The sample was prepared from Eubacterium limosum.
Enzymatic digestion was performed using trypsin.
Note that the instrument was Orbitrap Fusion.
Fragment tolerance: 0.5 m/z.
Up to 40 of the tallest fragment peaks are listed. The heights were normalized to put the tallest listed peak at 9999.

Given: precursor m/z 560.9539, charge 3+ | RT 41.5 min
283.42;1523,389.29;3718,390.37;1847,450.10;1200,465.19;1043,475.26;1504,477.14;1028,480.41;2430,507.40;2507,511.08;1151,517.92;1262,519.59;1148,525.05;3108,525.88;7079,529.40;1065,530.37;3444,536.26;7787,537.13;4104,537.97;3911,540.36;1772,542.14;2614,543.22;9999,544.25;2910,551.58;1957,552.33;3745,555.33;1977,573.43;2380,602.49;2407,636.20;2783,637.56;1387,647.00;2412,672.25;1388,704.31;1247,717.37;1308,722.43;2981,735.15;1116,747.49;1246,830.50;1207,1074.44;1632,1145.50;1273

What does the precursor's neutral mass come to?
In daltons, 1679.840, from (m/z − 1.00728) × 3.

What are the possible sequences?
1. VLELFDLEDAFDVR (99%)

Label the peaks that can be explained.
y4 at 536.26, y3 at 389.29, y6 at 722.43, b8++ at 480.41, b11++ at 647.00, b5 at 602.49, b10++ at 573.43, p-H2O+++ at 555.33, y9++ at 540.36, b9 at 1074.44, b6 at 717.37, b10 at 1145.50, b12++ or y6-H2O at 704.31, b7 at 830.50, y12++ at 735.15

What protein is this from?
Uncharacterized protein (B2M23_20240, A0AAC9W540), residues 121 to 134.

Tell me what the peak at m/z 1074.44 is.
The annotation at m/z 1074.44 is b9, which stands for the first 9 residues (VLELFDLED), charge 1+.

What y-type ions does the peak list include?
y3, y4, y6, y9 and y12.

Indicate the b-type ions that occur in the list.
b5, b6, b7, b8, b9, b10 and b11.